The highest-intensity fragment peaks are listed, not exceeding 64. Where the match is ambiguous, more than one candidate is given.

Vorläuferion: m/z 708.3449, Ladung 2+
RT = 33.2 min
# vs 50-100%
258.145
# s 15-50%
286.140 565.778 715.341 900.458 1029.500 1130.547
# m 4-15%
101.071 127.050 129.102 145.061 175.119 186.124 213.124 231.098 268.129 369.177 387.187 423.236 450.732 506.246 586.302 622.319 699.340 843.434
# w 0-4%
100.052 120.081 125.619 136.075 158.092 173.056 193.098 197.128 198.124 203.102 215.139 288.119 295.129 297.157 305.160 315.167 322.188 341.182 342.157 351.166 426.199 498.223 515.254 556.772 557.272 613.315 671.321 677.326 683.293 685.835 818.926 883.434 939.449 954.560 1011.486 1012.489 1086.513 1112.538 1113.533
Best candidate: (+57.02)-DLTEGKEYTFR
Probability correct: 85%
Alternatives: D(+57.02)LTEGKEYTFR [5%]
Mods: carbamidomethylation on the N-terminus
Molecular formula: C62H94N16O22
Share of listed intensity explained: 85%
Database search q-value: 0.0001
Precursor neutral mass: 1414.675 Da
Order taken from the database: none
Interpreted peaks (first sequence):
175.119 y1 +R
322.188 y2 +F
423.236 y3 +T
586.302 y4 +Y
715.341 y5 +E
843.434 y6 +K
900.458 y7 +G
450.732 y7^2+
1029.500 y8 +E
515.254 y8^2+
1130.547 y9 +T
565.778 y9^2+
622.319 y10^2+ +L
173.056 b1 +(+57.02)-D
286.140 b2 +L
387.187 b3 +T
158.092 y1-NH3
305.160 y2-NH3
883.434 y7-NH3
1011.486 y8-H2O
506.246 y8-H2O^2+
1112.538 y9-H2O
556.772 y9-H2O^2+
613.315 y10-H2O^2+
268.129 b2-H2O
369.177 b3-H2O
498.223 b4-H2O
145.061 a1
258.145 a2
699.340 prec-H2O^2+
186.124 GK internal
197.128 LT-H2O internal
203.102 TE-CO internal
215.139 LT internal
231.098 TE internal
288.119 TEG internal
297.157 EGK-H2O internal
315.167 EGK internal
120.081 F immonium
136.075 Y immonium
557.272 y9-H2O^2+ iso1

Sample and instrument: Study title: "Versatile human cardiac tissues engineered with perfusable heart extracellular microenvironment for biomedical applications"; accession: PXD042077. The sample analysed here came from Sus scrofa domesticus. Conditions of this sample: material: decellularized heart extracellular matrix hydrogel. Proteolysis: trypsin. Instrument: Q Exactive HF (fragmentation by HCD).